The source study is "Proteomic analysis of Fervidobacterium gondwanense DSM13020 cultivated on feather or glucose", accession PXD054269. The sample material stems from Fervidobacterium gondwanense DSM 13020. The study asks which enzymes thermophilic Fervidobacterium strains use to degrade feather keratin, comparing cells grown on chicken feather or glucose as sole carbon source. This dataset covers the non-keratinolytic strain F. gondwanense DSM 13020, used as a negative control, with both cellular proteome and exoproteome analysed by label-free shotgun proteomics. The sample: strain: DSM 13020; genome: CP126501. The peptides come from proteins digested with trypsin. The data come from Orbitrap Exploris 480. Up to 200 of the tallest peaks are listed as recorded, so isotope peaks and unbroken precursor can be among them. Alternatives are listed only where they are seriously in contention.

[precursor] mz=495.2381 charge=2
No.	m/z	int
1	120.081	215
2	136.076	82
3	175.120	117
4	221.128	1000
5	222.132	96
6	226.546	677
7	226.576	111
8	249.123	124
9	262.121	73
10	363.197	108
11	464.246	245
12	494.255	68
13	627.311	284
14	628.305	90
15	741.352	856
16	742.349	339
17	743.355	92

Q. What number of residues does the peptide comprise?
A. 8 residues in total.

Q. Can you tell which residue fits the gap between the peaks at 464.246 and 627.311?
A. Subtraction gives 163.065, which matches the residue mass of tyrosine (Y) (163.063).

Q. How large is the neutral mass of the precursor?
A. It comes to 988.462 Da, via (m/z − 1.00728) × 2.

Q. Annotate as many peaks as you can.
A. y(1)+ +R (175.120) | y(3)+ +ST (363.197) | y(4)+ +T (464.246) | y(5)+ +Y (627.311) | y(6)+ +N (741.352) | b(2)+ +TF (249.123) | a(2)+ (221.128) | int FN (262.121) | F immonium (120.081) | Y immonium (136.076) | a(2)+ isotope (222.132)

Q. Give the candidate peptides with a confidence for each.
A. TFNYTSTR, 0.99